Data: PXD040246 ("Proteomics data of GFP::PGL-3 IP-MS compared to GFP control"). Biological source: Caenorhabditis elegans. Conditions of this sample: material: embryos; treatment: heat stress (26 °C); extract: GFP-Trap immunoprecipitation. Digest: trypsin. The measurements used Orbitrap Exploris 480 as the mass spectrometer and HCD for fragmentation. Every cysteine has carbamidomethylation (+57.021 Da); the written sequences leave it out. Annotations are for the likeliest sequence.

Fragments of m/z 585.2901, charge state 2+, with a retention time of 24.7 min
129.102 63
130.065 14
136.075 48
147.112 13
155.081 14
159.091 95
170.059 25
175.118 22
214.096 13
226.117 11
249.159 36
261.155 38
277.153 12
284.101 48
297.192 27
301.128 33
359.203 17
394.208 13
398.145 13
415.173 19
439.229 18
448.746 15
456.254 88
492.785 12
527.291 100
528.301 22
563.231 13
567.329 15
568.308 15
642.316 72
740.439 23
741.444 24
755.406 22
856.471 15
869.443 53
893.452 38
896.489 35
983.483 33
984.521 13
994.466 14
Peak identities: 175.118: y1, 359.203: y3, 456.254: y4, 527.291: y5, 642.316: y6, 755.406: y7, 869.443: y8, 983.483: y9, 301.128: b2, 415.173: b3, 439.229: y4-17, 284.101: b2-17, 398.145: b3-17, 159.091: immonium W
Call: WNNLDAPPSR
Probability: 99%
Could also be: none in contention
Chemical formula: C51H76N16O16 | Precursor error: +2.7 ppm | Intensity explained: 52% | Cleavages seen: 8 of 9 | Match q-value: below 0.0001 | Residues the ladder does not order: P8-S9